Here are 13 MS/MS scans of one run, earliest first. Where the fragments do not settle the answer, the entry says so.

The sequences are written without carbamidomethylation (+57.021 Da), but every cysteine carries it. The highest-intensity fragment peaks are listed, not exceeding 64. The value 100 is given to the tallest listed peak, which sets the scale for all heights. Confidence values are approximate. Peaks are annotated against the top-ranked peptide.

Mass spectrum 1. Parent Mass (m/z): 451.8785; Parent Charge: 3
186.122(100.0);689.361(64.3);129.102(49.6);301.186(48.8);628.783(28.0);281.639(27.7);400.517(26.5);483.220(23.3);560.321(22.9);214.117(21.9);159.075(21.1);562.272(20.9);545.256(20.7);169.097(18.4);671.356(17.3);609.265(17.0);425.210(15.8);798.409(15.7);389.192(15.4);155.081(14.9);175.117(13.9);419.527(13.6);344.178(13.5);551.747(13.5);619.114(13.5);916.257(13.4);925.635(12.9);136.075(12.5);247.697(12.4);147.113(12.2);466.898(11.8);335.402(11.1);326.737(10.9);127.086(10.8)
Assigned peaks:
ion	m/z
y1 +R	175.117
y3 +YS	425.210
y4 +H	562.272
y4++	281.639
y7++ +HEH	483.220
y8++ +H	551.747
y9+++ +P	400.517
y10++ +G	628.783
y10+++	419.527
b2 +PG	155.081
b4 +PH	389.192
a2	127.086
imm Y	136.075
Assignment: PGPHHEHHYSR, near certain, 99%
Precursor mass error: +1.0 ppm
Bonds covered: 7 of 10
Specificity: one end was not made by the enzyme

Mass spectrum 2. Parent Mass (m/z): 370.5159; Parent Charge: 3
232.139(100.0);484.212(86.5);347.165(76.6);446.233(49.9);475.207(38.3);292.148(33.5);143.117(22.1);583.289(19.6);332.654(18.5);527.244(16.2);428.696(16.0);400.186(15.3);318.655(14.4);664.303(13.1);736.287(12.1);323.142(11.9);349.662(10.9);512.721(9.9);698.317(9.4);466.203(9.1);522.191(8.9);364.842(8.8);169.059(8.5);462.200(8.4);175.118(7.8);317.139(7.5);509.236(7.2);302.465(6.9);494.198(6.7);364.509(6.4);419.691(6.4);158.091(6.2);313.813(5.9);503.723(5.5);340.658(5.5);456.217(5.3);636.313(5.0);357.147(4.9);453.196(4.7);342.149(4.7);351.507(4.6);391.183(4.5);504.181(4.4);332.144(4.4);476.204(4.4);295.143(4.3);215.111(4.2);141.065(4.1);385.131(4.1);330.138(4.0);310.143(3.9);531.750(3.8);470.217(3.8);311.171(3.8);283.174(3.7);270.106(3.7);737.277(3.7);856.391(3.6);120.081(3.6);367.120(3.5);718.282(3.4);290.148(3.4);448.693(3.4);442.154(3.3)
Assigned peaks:
ion	m/z
y1 +R	175.118
y2 +G	232.139
y3 +D	347.165
y4 +V	446.233
y5 +H	583.289
y5++	292.148
y6 +D	698.317
y6++	349.662
y7++ +T	400.186
y8 +G	856.391
y8++	428.696
y9++ +T(-h2o)	470.217
y9+++	313.813
y10+++ +L	351.507
b4	311.171
b6 +TD	527.244
b7 +H	664.303
b7++	332.654
y1-NH3	158.091
y2-NH3	215.111
y3-NH3	330.138
y6-H2O++	340.658
y7-H2O++	391.183
y8-H2O++	419.691
b6-H2O	509.236
a2	143.117
a4	283.174
p-H2O+++	364.509
p-NH3+++	364.842
int(T(-h2o)G)	141.065
Assignment: GLT(-h2o)GTDHVDGR, very likely, 85%
Precursor mass error: -0.2 ppm
Bonds covered: 10 of 10

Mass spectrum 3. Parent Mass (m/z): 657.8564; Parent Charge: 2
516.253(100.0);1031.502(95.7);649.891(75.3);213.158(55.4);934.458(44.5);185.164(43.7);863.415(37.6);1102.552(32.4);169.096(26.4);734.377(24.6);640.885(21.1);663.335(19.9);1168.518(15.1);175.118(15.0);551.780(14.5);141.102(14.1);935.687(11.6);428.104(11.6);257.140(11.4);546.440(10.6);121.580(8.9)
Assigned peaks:
ion	m/z
y1 +R	175.118
y6	663.335
y7 +A	734.377
y8 +E	863.415
y9 +A	934.458
y10 +P	1031.502
y10++	516.253
y11 +A	1102.552
y11++	551.780
b2 +VI	213.158
a2	185.164
int(AP-CO)	141.102
int(AP)	169.096
Assignment: VIAPAEASSNLSR, near certain, 99%
Precursor mass error: +3.3 ppm
Bonds covered: 7 of 12
Specificity: one end was not made by the enzyme

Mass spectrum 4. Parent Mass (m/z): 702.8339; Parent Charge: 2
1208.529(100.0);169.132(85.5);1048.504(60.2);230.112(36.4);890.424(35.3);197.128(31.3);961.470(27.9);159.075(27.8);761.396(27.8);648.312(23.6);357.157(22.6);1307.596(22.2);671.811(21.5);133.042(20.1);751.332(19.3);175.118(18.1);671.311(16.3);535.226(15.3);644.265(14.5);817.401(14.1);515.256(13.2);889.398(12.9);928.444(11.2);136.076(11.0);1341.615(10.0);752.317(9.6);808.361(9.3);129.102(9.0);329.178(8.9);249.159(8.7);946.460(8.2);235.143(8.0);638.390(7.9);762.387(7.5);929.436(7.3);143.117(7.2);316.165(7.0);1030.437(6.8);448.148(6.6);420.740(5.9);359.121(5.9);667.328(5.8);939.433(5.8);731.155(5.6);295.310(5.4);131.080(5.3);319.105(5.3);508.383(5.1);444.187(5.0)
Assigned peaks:
ion	m/z
y1 +R	175.118
y4 +CAE	535.226
y5 +I	648.312
y6 +I	761.396
y7 +E	890.424
y8 +A	961.470
y9 +S	1048.504
y10 +C	1208.529
y11 +V	1307.596
b2 +PV	197.128
b3 +C	357.157
b4 +S	444.187
b6 +AE	644.265
a2	169.132
int(SA-CO)	131.080
int(SA)	159.075
int(CSA)	319.105
int(CSAE)	448.148
imm C(cam)	133.042
Assignment: PVCSAEIICAER, near certain, 99%
Precursor mass error: -0.3 ppm
Bonds covered: 9 of 11

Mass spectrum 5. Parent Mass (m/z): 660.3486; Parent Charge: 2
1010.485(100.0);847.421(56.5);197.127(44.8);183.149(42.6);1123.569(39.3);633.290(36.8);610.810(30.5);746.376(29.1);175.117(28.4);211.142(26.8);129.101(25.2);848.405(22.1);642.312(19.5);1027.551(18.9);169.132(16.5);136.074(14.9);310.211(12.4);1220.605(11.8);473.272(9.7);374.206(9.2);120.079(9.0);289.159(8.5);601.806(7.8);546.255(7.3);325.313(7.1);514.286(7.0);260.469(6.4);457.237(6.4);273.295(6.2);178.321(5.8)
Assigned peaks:
ion	m/z
y1 +R	175.117
y5	546.255
y6 +S	633.290
y7 +L	746.376
y8 +T	847.421
y9 +Y	1010.485
y10 +I	1123.569
y11 +P	1220.605
y11++	610.810
b2 +VP	197.127
b3 +I	310.211
b4 +Y	473.272
y11-H2O++	601.806
a2	169.132
int(PI-CO)	183.149
int(PI)	211.142
int(PIY)	374.206
imm Y	136.074
Assignment: VPIYTLSANGER, near certain, 99%
Precursor mass error: -4.1 ppm
Bonds covered: 8 of 11
Specificity: one end was not made by the enzyme

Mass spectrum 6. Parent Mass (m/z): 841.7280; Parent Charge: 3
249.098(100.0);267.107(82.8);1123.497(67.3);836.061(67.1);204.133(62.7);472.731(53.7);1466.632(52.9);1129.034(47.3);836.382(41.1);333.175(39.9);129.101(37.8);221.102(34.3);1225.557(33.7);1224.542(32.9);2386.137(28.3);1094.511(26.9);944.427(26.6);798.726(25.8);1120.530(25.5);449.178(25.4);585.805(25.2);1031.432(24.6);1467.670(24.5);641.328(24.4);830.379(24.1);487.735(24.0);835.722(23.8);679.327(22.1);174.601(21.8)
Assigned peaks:
ion	m/z
y2 +GK	204.133
y3 +E	333.175
y11	1224.542
y13 +NQ	1466.632
y20++	1129.034
b2 +EH	267.107
b8++	472.731
y1-H2O	129.101
y20-NH3++	1120.530
b2-H2O	249.098
b4-H2O	449.178
p-H2O+++	835.722
p-H2O+++ iso1	836.061
Assignment: EHAELLNHINQTGN(deam)FNDEIEGK, toss-up, 50% / EHAELLNHINQTGNFN(deam)DEIEGK, long shot, 35%
Too few site-determining ions to place the modification firmly.

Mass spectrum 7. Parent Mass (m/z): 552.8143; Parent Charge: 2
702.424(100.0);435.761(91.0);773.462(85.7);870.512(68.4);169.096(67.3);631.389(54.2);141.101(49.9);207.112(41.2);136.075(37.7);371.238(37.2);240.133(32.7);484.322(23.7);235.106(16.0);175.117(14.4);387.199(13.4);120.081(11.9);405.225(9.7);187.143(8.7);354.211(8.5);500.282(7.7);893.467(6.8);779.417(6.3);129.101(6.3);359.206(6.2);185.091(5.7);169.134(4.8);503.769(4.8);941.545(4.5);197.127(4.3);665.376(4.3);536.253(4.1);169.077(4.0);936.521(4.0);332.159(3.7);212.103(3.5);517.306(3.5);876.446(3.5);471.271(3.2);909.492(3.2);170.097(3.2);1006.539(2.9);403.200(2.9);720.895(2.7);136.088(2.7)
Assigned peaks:
ion	m/z
y1 +R	175.117
y3 +PV	371.238
y4 +I	484.322
y5 +F	631.389
y6 +A	702.424
y7 +A	773.462
y8 +P	870.512
y8++	435.761
y9 +A	941.545
b2 +YA	235.106
b3 +P	332.159
b4 +A	403.200
y3-NH3	354.211
a2	207.112
int(AP-CO)	141.101
int(AP)	169.096
int(PV-CO)	169.134
int(PV)	197.127
int(APA)	240.133
int(PAAF)	387.199
int(PAAFI)	500.282
imm F	120.081
imm Y	136.075
int(AP) iso1	170.097
Assignment: YAPAAFIPVR, near certain, 99%
Precursor mass error: +1.2 ppm
Bonds covered: 8 of 9
Specificity: one end was not made by the enzyme

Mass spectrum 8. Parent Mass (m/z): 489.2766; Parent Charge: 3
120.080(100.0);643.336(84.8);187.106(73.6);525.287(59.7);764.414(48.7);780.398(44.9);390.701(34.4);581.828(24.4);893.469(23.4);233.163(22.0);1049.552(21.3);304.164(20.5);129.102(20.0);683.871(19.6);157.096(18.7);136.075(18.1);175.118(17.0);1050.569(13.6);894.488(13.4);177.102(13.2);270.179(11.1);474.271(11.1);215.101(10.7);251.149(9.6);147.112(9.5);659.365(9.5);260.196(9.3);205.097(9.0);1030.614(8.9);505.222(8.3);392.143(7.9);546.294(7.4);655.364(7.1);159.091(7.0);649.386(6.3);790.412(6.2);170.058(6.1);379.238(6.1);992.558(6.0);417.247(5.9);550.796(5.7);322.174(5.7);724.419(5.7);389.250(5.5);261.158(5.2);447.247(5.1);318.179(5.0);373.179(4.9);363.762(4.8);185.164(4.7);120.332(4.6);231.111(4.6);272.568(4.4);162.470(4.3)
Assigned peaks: -
Assignment: no reliable match

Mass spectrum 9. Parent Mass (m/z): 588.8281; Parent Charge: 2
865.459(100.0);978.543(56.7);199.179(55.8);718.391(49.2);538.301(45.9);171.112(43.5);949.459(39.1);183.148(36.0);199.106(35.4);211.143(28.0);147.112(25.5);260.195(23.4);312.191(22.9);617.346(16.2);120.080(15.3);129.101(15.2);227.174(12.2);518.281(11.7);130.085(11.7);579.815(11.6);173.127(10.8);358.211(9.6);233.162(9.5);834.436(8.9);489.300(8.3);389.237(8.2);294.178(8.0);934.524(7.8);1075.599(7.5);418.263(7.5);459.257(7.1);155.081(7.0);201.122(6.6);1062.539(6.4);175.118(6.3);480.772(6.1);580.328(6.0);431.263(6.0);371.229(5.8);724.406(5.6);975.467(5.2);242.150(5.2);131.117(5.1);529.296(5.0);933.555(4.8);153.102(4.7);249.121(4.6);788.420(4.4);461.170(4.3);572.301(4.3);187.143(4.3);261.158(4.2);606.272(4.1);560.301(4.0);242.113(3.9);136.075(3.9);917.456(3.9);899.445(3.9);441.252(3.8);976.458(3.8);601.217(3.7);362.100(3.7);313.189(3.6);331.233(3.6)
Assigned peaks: -
Assignment: unassigned

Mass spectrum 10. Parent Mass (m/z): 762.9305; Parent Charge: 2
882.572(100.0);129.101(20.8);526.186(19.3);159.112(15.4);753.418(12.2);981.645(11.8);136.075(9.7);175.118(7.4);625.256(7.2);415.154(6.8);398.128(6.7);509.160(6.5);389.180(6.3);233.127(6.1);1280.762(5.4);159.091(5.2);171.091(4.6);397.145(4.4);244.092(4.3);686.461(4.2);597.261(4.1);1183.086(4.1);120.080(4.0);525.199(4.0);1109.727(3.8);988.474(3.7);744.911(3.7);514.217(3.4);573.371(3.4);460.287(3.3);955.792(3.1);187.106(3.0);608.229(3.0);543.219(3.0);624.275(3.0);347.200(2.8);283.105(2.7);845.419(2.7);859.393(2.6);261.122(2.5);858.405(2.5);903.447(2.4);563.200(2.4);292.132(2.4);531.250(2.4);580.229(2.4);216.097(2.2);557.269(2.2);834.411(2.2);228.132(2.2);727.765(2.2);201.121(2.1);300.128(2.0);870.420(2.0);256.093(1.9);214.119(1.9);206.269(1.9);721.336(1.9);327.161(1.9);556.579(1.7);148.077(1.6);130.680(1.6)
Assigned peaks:
ion	m/z
y1 +R	175.118
y3 +TA	347.200
y4 +L	460.287
y5 +I	573.371
y6 +L	686.461
y8 +PV	882.572
y9 +V	981.645
y12 +GNQ	1280.762
b2 +QD	244.092
b4 +GN	415.154
b5 +Q	543.219
b3-H2O	283.105
b4-H2O	397.145
b4-NH3	398.128
b5-H2O	525.199
b5-NH3	526.186
b6-H2O	624.275
b6-NH3	625.256
b7-H2O	721.336
a2	216.097
p-H2O++	753.418
int(QV)	228.132
int(GNQ)	300.128
Assignment: QDGNQVPVLILTAR at M+1, near certain, 99%
Bonds covered: 9 of 13

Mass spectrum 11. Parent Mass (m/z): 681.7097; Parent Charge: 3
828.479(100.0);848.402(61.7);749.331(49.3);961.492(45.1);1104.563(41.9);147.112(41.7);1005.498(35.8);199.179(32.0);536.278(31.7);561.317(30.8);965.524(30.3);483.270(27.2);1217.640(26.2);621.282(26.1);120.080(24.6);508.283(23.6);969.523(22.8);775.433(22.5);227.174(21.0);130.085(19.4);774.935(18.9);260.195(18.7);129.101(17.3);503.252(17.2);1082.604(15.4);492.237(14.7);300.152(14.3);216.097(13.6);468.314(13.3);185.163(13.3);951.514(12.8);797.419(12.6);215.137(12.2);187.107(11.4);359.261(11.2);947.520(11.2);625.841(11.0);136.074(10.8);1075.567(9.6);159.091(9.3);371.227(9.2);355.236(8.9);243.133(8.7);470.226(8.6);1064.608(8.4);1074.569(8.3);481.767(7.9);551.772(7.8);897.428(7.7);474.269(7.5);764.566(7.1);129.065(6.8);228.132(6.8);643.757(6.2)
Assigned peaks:
ion	m/z
y4	492.237
y5 +E	621.282
y6 +Q	749.331
y7 +V	848.402
y8 +I	961.492
y9 +I	1074.569
y18++	965.524
b2 +LL	227.174
b4 +AG	355.236
b5 +I	468.314
b10	969.523
b11 +I	1082.604
b10-H2O	951.514
b11-H2O	1064.608
a2	199.179
y9 iso1	1075.567
Assignment: LLAGISQASQIIVQESE(me)SR, likely, 80% / LLAGISQASQIIVQESESR(me), long shot, 5%
Too few site-determining ions to place the modification firmly.

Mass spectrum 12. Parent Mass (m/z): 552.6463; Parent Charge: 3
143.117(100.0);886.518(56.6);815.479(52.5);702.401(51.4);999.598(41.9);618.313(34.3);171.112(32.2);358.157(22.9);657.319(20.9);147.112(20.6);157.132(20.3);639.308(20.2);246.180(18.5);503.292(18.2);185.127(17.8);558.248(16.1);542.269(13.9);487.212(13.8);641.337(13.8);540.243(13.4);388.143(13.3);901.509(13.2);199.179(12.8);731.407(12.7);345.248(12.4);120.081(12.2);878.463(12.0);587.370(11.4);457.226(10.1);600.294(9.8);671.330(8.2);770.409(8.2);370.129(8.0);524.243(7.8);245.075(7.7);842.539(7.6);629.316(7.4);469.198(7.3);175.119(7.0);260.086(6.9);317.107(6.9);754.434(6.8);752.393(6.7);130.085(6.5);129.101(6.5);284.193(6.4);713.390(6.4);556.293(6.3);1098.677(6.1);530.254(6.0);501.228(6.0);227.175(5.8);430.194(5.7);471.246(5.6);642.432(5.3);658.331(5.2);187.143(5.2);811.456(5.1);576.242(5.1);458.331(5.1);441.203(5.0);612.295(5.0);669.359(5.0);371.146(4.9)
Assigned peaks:
ion	m/z
y1 +K	147.112
y2 +V	246.180
y3 +V	345.248
y5 +E(me)V	587.370
y6 +D	702.401
y7 +L	815.479
y8 +A	886.518
y9 +L	999.598
y10 +V	1098.677
b2 +GL	171.112
b6	487.212
b7 +A	558.248
b8 +V	657.319
b9 +L	770.409
y1-H2O	129.101
y1-NH3	130.085
b6-H2O	469.198
b7-H2O	540.243
b8-H2O	639.308
b9-H2O	752.393
a2	143.117
a7	530.254
int(LA-CO)	157.132
int(LA)	185.127
int(GSD)	260.086
int(AVL)	284.193
int(GGSD)	317.107
int(DE(me)V)	358.157
int(DE(me)VV)	457.226
Assignment: GLGGSDAVLALDE(me)VVVK, likely, 65% / GLGGSDAVLALD(me)EVVVK, long shot, 5%
Too few site-determining ions to place the modification firmly.

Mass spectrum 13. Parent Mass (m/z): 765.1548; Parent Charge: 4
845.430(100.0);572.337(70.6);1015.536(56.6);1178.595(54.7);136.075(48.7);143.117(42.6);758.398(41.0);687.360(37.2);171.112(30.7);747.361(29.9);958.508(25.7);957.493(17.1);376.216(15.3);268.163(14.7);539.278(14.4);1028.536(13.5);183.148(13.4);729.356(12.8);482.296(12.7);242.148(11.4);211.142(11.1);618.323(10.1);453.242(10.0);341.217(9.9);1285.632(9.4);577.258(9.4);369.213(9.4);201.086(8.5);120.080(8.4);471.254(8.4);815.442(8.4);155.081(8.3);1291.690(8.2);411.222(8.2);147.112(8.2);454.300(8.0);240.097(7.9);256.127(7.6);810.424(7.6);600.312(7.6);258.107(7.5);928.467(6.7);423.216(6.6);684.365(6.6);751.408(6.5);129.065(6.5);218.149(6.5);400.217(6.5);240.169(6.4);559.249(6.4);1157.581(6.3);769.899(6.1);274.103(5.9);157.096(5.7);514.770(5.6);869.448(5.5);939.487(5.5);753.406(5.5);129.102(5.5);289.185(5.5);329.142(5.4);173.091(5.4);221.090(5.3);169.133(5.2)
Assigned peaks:
ion	m/z
y1 +K	147.112
y2 +A	218.149
y3 +A	289.185
b2 +AV	171.112
b3 +A	242.148
b5 +GT	400.217
b6 +A	471.254
b7 +F	618.323
b8 +E	747.361
b10 +PL	957.493
y1-H2O	129.102
b6-H2O	453.242
b7-H2O	600.312
b8-H2O	729.356
b10-H2O	939.487
a2	143.117
int(TGP)	256.127
int(GPL)	268.163
int(SAD)	274.103
int(LTGP)	369.213
imm F	120.080
imm Y	136.075
Assignment: AVAGTAFEPLSEQLTGPLIYGISADPVAAAK, very likely, 85%
Precursor mass error: -5.5 ppm
Bonds covered: 10 of 30

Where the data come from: Proteolysis was carried out with trypsin. Which instrument and fragmentation? Orbitrap Exploris 480 and HCD.